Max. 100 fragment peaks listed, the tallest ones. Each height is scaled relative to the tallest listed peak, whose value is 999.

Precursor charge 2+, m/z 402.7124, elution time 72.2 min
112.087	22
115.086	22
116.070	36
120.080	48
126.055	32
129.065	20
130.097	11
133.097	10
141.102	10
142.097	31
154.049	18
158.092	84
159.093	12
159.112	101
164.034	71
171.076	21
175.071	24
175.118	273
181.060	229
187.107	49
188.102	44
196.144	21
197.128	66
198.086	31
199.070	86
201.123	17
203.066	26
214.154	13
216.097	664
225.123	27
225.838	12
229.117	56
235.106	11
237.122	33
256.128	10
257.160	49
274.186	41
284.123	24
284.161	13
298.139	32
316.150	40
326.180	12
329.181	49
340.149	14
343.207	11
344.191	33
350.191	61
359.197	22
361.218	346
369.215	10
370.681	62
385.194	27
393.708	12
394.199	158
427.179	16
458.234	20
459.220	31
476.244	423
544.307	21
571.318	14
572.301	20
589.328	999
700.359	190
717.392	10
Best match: SQLDSVR (very strong, 99%)
Modified residues: none | Theoretical neutral mass: 803.4137 Da | Mass error: -4.3 ppm | Intensity explained: 81% | Bonds covered: 6 of 6 | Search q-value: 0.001 | Organism: Homo sapiens | Observed mass: 803.410 Da | Order taken from the database: none
Ion assignments:
589.33 y5
216.10 b2
476.24 y4
361.22 y3
175.12 y1
700.36 y6-NH3
394.20 parent-NH3++
159.11 SV-CO internal
199.07 b2-NH3
158.09 y1-NH3
350.19 y6-H2O++
229.12 LD internal
187.11 SV internal
257.16 y2-NH3
329.18 b3
188.10 a2
274.19 y2
316.15 LDS internal
344.19 y3-NH3
298.14 LDS-H2O internal
198.09 b2-H2O
459.22 y4-NH3
203.07 DS internal
175.07 DS-CO internal
112.09 imm(R-NH3)
359.20 y6++
458.23 y4-H2O
572.30 y5-NH3
201.12 LD-CO internal
427.18 b4-NH3
571.32 y5-H2O
393.71 parent-H2O++
343.21 y3-H2O
717.39 y6

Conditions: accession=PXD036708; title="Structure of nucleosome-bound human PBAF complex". The sample was taken from Homo sapiens. Structural study of the recombinant 13-subunit human PBAF chromatin remodeling complex bound to an in vitro acetylated nucleosome in the ADP-BeF3 state. Cross-linking mass spectrometry of the PBAF-nucleosome complex supported cryo-EM model building; the three runs are repeat injections of one cross-linked sample. Sample conditions: strain: Expi293F; material: purified recombinant PBAF complex bound to acetylated nucleosome; treatment: DSS cross-linking with ADP-BeF3. Cleaved with trypsin. Instrument and fragmentation method: Q Exactive, HCD.